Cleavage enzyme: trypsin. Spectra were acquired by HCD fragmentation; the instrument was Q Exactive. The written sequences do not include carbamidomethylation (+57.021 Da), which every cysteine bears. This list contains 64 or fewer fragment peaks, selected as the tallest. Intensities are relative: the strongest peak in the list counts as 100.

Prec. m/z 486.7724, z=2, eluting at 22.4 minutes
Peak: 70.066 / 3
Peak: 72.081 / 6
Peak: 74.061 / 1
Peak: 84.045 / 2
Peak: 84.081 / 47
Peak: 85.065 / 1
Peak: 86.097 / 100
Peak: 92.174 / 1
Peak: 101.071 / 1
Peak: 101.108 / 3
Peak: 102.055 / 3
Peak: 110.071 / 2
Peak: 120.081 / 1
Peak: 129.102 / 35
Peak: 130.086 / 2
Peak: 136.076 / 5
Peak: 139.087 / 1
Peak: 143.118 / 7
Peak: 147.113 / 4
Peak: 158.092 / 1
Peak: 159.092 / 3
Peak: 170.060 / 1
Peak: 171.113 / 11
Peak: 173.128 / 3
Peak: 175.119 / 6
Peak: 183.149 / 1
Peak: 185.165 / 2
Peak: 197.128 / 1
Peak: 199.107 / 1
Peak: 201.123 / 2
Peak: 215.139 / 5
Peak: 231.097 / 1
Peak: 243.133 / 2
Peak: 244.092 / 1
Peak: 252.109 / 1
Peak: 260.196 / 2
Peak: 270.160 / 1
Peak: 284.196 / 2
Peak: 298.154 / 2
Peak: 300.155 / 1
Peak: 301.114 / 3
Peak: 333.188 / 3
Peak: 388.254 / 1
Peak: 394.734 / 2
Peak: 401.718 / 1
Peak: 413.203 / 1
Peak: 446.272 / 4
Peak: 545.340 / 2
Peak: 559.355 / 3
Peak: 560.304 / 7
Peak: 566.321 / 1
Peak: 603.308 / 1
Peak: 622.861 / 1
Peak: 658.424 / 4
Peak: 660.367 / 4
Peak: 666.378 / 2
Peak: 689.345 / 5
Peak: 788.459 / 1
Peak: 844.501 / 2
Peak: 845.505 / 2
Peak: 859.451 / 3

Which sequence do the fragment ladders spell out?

Precursor record: m/z 486.7724 | charge 2+ | neutral mass 971.530 Da.

Here is the y series, read from the C-terminus and starting from water plus a proton (19.018):
y1 147.113: +128.095 = K
y2 260.196: +113.083 = L/I
y3 388.254: +128.058 = Q
y5 560.304: +172.050 = a gap (could be D + G, in either order)
y6 689.345: +129.041 = E
y8 859.451: +170.106 = a gap (could be A + V, or G + L/I, in either order)
Subtract the last y ion from the whole peptide (MH+): 113.09 = L/I

Here is the b series, read from the N-terminus and starting from a proton (1.007):
b2 171.113: +170.106 = a gap (could be A + V, or G + L/I, in either order)
b3 284.196: +113.083 = L/I

Across the two ladders, b 171.113 to the complement of y 859.451: 57.02 = G

Reading, N- to C-terminus: LGLE<gap 172.050>QLK (unresolved stretches are given as masses). L stands for leucine or isoleucine, which have the same mass.

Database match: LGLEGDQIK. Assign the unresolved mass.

172.050: GD, 172.048 by calculation
The peptide's calculated mass is 971.529 Da.

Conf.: almost certain
Explained peaks: 84.045 (imm E-H2O); 84.081 (imm K-NH3); 86.097 (imm L/I); 101.071 (imm Q); 101.108 (imm K); 102.055 (imm E); 129.102 (y1-H2O); 130.086 (y1-NH3); 143.118 (a2); 147.113 (y1); 171.113 (b2); 215.139 (internal LE-CO); 243.133 (internal LE); 244.092 (internal DQ); 260.196 (y2); 284.196 (b3); 300.155 (internal GLE); 301.114 (internal GDQ); 388.254 (y3); 401.718 (y7²⁺); 560.304 (y5); 689.345 (y6); 859.451 (y8)